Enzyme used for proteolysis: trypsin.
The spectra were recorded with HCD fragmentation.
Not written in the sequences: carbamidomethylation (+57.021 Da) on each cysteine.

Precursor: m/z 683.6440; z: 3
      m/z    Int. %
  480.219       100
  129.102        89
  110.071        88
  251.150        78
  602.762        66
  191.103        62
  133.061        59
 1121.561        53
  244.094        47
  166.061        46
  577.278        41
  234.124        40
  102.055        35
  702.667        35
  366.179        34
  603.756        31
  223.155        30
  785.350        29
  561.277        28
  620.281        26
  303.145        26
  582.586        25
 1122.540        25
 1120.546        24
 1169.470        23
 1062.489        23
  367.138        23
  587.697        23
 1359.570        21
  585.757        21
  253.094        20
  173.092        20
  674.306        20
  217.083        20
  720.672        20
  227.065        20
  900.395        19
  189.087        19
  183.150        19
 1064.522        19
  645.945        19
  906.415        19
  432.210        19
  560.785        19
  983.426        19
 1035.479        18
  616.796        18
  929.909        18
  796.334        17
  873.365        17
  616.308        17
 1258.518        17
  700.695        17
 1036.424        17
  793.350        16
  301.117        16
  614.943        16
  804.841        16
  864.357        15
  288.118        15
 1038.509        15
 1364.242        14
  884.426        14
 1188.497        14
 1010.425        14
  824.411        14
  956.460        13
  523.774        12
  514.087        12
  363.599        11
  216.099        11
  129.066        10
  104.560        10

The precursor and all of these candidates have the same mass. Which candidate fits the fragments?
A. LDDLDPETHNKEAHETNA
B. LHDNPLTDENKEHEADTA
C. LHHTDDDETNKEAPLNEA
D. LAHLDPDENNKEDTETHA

Option B, LHDNPLTDENKEHEADTA. Counting the matched b and y ions gives 0 for A, 12 for B, 1 for C and 1 for D.

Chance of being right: 99%
Peak identities:
102.055: imm. E
110.071: imm. H
173.092: y2-18
191.103: y2
223.155: a2
251.150: b2
288.118: y3-18
366.179: b3
367.138: HDN internal
480.219: b4
577.278: b5
645.945: y17^3+
785.350: y14^2+
900.395: y8
906.415: b8
929.909: b16^2+
1035.479: b9
1258.518: y11
1359.570: y12